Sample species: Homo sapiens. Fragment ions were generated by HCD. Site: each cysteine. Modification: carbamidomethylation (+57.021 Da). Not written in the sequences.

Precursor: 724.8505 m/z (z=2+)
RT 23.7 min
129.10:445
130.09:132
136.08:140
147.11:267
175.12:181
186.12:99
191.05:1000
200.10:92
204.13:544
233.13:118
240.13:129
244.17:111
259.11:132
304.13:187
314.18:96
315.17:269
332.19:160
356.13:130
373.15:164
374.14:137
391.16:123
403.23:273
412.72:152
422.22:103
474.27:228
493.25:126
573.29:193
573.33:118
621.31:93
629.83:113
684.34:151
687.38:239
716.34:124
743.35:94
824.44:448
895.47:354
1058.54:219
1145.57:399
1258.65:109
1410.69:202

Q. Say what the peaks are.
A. b1 191.05, y2 204.13, y8 824.44, y1-H2O 129.10, y11 1145.57, y9 895.47, y4 403.23, y3-NH3 315.17, y1 147.11, y7 687.38, y5 474.27, y10 1058.54, y11 2+ 573.29, b2 304.13, b3-H2O 373.15, y3 332.19, y8 2+ 412.72, imm. Y 136.08, y1-NH3 130.09, b2-CH4SO 240.13, parent-NH3 2+ 716.34, b3 391.16, y6 573.33, y12 2+ 629.83, y12 1258.65, int. AHNV 422.22, y2-H2O 186.12, y3-H2O 314.18, y12-NH3 2+ 621.31, int. AQ 200.10

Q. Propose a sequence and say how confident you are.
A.
- [Carbamyl]-M[Oxidation]ISYAHNVAAQGK (confidence 99%)